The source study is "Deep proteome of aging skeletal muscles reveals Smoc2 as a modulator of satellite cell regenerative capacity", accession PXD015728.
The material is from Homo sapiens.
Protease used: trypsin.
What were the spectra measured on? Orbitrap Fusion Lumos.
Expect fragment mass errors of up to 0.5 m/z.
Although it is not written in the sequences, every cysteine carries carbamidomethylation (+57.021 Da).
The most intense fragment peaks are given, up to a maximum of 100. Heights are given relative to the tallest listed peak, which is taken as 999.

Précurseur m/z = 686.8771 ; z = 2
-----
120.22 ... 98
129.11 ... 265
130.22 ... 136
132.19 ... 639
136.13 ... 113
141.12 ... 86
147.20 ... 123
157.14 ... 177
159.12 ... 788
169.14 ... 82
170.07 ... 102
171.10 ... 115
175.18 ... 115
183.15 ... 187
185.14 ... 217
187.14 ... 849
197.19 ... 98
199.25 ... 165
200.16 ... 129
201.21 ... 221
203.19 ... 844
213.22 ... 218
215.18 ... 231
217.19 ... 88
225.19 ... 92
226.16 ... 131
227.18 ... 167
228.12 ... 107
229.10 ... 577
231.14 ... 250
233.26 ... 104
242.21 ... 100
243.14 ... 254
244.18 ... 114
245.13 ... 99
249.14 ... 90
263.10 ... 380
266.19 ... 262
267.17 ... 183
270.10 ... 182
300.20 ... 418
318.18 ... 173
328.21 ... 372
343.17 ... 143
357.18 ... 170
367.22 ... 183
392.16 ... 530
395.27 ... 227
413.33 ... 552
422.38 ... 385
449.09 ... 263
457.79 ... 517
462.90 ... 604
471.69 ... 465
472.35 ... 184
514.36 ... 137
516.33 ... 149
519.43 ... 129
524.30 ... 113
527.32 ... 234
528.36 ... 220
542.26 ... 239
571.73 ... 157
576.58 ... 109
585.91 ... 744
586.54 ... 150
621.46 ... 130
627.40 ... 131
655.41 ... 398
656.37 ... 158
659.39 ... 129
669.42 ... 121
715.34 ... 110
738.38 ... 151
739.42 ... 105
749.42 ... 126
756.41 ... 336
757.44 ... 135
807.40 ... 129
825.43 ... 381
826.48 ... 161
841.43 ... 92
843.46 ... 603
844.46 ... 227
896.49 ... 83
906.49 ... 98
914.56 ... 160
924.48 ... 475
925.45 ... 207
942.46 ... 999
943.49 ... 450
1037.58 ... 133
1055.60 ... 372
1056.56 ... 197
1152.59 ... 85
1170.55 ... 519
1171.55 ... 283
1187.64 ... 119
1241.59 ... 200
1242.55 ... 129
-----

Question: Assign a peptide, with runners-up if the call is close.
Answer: KHEFLTSVLDAL [0.99]

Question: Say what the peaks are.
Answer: 942.46 is b8; 203.19 is y2; 585.91 is b10++; 132.19 is y1; 843.46 is b7; 1170.55 is b10; 924.48 is b8-H2O; 943.49 is b8 M+1; 655.41 is b5; 422.38 is b7++; 825.43 is b7-H2O; 1055.60 is b9; 756.41 is b6; 1171.55 is b10 M+1; 266.19 is b2; 542.26 is b4; 844.46 is b7 M+1; 395.27 is b3; 185.14 is y2-H2O; 1241.59 is b11; 1056.56 is b9 M+1; 367.22 is a3; 318.18 is y3; 826.48 is b7-H2O M+1; 656.37 is b5 M+1; 738.38 is b6-H2O; 514.36 is a4; 757.44 is b6 M+1; 1037.58 is b9-H2O; 627.40 is a5; 1242.55 is b11 M+1; 524.30 is b4-H2O; 120.22 is immonium F; 249.14 is b2-NH3; 1152.59 is b10-H2O

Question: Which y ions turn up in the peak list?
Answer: y1, y2 and y3.

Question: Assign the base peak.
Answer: What appears at m/z 942.46 is b8, namely the first 8 residues (KHEFLTSV), charge 1+.

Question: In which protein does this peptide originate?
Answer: SPARC-related modular calcium-binding protein 2 (SMOC2, Q9H3U7), residues 309 to 320.